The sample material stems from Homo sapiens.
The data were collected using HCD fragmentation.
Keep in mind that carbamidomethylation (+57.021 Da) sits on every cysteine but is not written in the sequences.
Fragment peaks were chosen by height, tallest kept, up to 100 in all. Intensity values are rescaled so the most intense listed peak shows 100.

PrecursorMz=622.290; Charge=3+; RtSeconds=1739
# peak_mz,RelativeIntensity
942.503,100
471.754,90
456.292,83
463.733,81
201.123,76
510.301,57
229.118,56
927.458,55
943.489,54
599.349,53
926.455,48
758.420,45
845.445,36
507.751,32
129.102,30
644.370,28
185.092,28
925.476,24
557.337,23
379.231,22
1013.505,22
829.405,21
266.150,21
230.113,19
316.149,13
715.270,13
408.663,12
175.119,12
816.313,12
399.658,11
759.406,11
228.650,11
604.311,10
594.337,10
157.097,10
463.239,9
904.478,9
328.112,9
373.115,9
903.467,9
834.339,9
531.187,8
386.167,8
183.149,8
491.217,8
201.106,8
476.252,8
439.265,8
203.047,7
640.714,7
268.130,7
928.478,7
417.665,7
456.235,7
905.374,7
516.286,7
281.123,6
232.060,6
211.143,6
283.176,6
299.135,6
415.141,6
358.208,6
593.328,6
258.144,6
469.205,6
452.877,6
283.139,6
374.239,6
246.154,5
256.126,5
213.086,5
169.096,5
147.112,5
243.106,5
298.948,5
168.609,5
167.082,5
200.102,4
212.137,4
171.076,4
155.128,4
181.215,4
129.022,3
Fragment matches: 175.119 is y1, 203.047 is b1, 228.650 is y4^2, 246.154 is y2, 256.126 is APS internal, 281.123 is PSN-18 internal, 299.135 is PSN internal, 373.115 is b3-18, 386.167 is PSNS internal, 439.265 is y4-17, 456.292 is y4, 463.239 is y9-17^2, 471.754 is y9^2, 531.187 is b5-18, 557.337 is y5, 644.370 is y6, 758.420 is y7, 834.339 is b8-18, 845.445 is y8, 905.374 is b9-18, 925.476 is y9-17, 942.503 is y9
Sequences that fit:
1. (ac)-CSTSATTTAPSNSTPIAR: 0.90
Modified residues: acetylation on the N-terminus
Elemental formula: C74H125N23O31S
Theoretical neutral mass: 1863.8633 Da
Bonds covered: 9 of 17
Protein match: Protein Daple (CCDC88C, Q9P219)
Protein positions: 1520-1537
Protein's organism: Homo sapiens
Neutral mass: 1863.848 Da
Order not fixed by the main ion series: S2-A9, P15-I16